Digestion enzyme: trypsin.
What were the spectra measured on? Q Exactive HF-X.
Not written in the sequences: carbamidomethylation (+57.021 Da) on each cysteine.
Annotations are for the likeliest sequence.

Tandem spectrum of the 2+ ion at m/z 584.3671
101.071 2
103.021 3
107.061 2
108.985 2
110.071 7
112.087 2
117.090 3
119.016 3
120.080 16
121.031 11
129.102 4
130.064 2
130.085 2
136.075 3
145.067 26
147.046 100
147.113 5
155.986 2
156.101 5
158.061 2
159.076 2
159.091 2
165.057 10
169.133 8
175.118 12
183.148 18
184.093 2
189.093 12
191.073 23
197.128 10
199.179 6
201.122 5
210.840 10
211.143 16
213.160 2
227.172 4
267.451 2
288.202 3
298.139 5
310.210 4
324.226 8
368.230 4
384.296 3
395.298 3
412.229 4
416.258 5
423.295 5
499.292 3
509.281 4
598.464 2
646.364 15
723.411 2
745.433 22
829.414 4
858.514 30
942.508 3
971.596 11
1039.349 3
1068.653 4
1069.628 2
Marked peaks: y1 at 175.118, y2 at 288.202, y4 at 499.292, y5 at 646.364, y6 at 745.433, y7 at 858.514, y8 at 971.596, y9 at 1068.653, b2 at 197.128, b3 at 310.210, b4 at 423.295, y3-NH3 at 368.230, a2 at 169.133, a4 at 395.298, int PII at 324.226, R-NH3 immonium at 112.087, F immonium at 120.080
Match: VPIIVFNPLR
Estimated confidence: 99%
Runners-up: -
Formula: C57H94N14O12; Theoretical neutral mass: 1166.7176 Da; Explained intensity: 32%; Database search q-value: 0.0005; Neutral mass: 1166.720 Da